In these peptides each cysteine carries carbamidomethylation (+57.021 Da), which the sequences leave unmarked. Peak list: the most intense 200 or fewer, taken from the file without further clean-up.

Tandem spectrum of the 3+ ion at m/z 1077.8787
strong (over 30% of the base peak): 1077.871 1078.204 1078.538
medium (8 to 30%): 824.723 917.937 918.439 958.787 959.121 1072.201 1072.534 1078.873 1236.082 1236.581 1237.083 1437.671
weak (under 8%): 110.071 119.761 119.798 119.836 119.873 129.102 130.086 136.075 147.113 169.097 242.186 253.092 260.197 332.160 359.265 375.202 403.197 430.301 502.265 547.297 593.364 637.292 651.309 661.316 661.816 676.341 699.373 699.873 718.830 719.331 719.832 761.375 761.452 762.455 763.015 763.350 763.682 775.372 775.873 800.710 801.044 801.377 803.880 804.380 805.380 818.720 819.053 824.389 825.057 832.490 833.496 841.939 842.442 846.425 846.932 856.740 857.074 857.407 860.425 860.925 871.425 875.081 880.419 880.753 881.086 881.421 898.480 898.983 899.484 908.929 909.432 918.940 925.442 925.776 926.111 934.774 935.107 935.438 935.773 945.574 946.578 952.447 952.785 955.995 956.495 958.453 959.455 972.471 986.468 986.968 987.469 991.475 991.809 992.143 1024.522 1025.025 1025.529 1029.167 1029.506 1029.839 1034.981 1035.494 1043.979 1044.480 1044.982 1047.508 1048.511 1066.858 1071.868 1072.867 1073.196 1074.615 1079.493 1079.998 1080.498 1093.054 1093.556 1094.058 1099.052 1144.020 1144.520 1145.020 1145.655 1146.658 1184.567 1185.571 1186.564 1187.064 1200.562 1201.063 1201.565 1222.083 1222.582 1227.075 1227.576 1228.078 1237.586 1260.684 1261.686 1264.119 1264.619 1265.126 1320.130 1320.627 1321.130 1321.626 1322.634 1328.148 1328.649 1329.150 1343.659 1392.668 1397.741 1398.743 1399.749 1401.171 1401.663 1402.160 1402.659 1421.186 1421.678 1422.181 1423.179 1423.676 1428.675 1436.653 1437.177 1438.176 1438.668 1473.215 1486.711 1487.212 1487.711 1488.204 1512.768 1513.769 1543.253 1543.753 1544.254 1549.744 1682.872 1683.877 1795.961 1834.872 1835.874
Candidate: KFRDEELEHHDIGLDHDAELAPAYAVLK (confidence 99%)
Mods: none | Molecular formula: C144H219N39O46 | Theoretical neutral mass: 3230.5996 Da | Precursor mass error: +4.5 ppm | Bonds covered: 22 of 27 | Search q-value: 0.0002 | Source protein: NADPH-dependent 3-demethoxyubiquinone 3-hydroxylase, mitochondrial (COQ7, Q99807)
Interpreted peaks: y1+ 147.113; y2+ 260.197; y3+ 359.265; y4+ 430.301; y5+ 593.364; y7+ 761.452; y8+ 832.490; y9+ 945.574; y10+ 1074.615; y11+ 1145.655; y12+ 1260.684; y13+ 1397.741; y13++ 699.373; y14+ 1512.768; y16+ 1682.872; y16++ 841.939; y17+ 1795.961; y17++ 898.480; y18++ 955.995; y19++ 1024.522; y20++ 1093.054; b4+ 547.297; b5+ 676.341; b6++ 403.197; b8+ 1047.508; b9+ 1184.567; b10++ 661.316; b11+ 1436.653; b11++ 718.830; b12+ 1549.744; b12++ 775.372; b13++ 803.880; b14++ 860.425; b15+ 1834.872; b15++ 917.937; b16++ 986.468; b17++ 1043.979; b18++ 1079.493; b19++ 1144.020; b20++ 1200.562; b21++ 1236.082; b23++ 1320.130; b24++ 1401.663; b25++ 1437.177; b26++ 1486.711; b27++ 1543.253; y1-H2O+ 129.102; y1-NH3+ 130.086; y2-H2O+ 242.186; b15-H2O++ 908.929; b17-H2O++ 1034.981; b21-H2O++ 1227.075; b25-NH3++ 1428.675; precursor-H2O+++ 1071.868; precursor+++ 1077.871; internal-AP 169.097; internal-HD 253.092; internal-PAY 332.160; internal-PAYAV 502.265; imm. H 110.071; imm. Y 136.075; b10++ isotope 661.816; y13++ isotope 699.873; b11++ isotope 719.331; b11++ 2nd isotope 719.832; y7+ isotope 762.455; b12++ isotope 775.873; b13++ isotope 804.380; y8+ isotope 833.496; y16++ isotope 842.442; b14++ isotope 860.925; y17++ isotope 898.983; y17++ 2nd isotope 899.484; b15-H2O++ isotope 909.432; b15++ isotope 918.439; b15++ 2nd isotope 918.940; y9+ isotope 946.578; y18++ isotope 956.495; b16++ isotope 986.968; b16++ 2nd isotope 987.469; y19++ isotope 1025.025; y19++ 2nd isotope 1025.529; b17++ isotope 1044.480; b17++ 2nd isotope 1044.982; b8+ isotope 1048.511; precursor-H2O+++ isotope 1072.201; precursor-H2O+++ 2nd isotope 1072.534; precursor-H2O+++ 3rd isotope 1072.867; precursor+++ isotope 1078.204; precursor+++ 2nd isotope 1078.538; precursor+++ 3rd isotope 1078.873; b18++ isotope 1079.998; b18++ 2nd isotope 1080.498; y20++ isotope 1093.556; y20++ 2nd isotope 1094.058; b19++ isotope 1144.520; b19++ 2nd isotope 1145.020; y11+ isotope 1146.658; b9+ isotope 1185.571; b20++ isotope 1201.063; b20++ 2nd isotope 1201.565; b21-H2O++ isotope 1227.576; b21-H2O++ 2nd isotope 1228.078; b21++ isotope 1236.581; b21++ 2nd isotope 1237.083; b21++ 3rd isotope 1237.586; y12+ isotope 1261.686; b23++ isotope 1320.627; b23++ 2nd isotope 1321.130; b23++ 3rd isotope 1321.626; y13+ isotope 1398.743; y13+ 2nd isotope 1399.749; b24++ isotope 1402.160; b24++ 2nd isotope 1402.659; b25++ isotope 1437.671; b25++ 2nd isotope 1438.176; b25++ 3rd isotope 1438.668; b26++ isotope 1487.212; b26++ 2nd isotope 1487.711; b26++ 3rd isotope 1488.204; y14+ isotope 1513.769; b27++ isotope 1543.753; b27++ 2nd isotope 1544.254; y16+ isotope 1683.877; b15+ isotope 1835.874

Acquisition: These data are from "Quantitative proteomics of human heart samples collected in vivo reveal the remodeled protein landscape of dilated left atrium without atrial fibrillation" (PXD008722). Derived from Homo sapiens. Deep label-free proteomics of cardiac biopsies taken during mitral valve surgery from patients with mitral valve regurgitation and dilated left atrium but no atrial fibrillation, comparing right atrium, left atrium and left ventricle. These runs cover only right atrial biopsies from three individuals, each pre-fractionated into 12 high-pH fractions. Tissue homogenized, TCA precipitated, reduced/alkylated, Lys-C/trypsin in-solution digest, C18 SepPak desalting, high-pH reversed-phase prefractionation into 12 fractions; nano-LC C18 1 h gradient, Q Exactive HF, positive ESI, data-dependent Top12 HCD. Sample conditions: material: right atrium biopsy; clinical group: mitral valve regurgitation; fraction: 8. Peptides were generated by digestion with trypsin. Which fragmentation method? HCD.